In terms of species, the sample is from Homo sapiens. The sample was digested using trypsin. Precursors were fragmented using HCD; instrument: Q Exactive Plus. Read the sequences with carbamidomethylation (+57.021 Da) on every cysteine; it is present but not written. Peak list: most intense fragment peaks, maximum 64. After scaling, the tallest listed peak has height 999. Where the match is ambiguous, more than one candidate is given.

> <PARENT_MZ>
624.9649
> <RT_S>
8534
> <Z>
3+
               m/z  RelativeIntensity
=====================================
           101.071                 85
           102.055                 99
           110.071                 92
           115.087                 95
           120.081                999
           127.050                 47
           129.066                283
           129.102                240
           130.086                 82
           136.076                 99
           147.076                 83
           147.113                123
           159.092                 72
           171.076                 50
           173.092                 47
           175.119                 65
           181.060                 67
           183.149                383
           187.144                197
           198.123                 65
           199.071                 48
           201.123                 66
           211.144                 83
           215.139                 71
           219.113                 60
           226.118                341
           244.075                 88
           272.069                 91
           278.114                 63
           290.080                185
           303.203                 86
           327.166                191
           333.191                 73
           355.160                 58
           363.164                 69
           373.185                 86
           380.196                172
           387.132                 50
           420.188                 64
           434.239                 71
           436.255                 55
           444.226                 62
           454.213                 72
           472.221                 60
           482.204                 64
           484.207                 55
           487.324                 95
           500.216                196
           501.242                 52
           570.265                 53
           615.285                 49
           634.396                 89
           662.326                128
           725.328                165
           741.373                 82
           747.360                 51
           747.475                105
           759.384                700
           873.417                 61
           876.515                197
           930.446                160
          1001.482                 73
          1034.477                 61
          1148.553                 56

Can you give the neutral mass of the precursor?
From (m/z − 1.00728) × 3 we get 1871.873 Da.

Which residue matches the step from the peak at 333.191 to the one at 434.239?
The gap amounts to 101.048; the matching residue is threonine (T) at residue mass 101.048.

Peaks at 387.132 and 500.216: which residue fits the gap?
Measured gap 113.084 versus residue mass 113.084: a match to leucine or isoleucine (L/I).

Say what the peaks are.
F immonium: 120.081
y6: 759.384
internal PI-CO: 183.149
internal PQ: 226.118
internal AG: 129.066
y1-H2O: 129.102
b4: 500.216
b2: 290.080
y6++: 380.196
b6: 725.328
y8: 930.446
y5: 662.326
y1: 147.113
a1: 102.055
b2-H2O: 272.069
internal PQF: 373.185
Q immonium: 101.071
internal PI: 211.144
y6-H2O: 741.373
y1-NH3: 130.086
y9: 1001.482
y2: 333.191
W immonium: 159.092
y3: 434.239
internal PQ-CO: 198.123
b4-H2O: 482.204
internal PQFA: 444.226
y7: 873.417
internal FA: 219.113
a4: 472.221
y10: 1148.553
internal PIPQ: 436.255
y9++: 501.242
b3: 387.132
internal PQFAGN: 615.285

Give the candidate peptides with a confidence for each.
ECPIPQFAGNPPMTWK, 99%

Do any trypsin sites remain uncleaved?
No missed cleavages.

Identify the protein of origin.
NADPH oxidase 2 (CYBB, P04839), residues 256 to 271.

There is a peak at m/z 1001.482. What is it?
The signal at m/z 1001.482 corresponds to y9, namely the last 9 residues (AGNPPMTWK), charge 1+.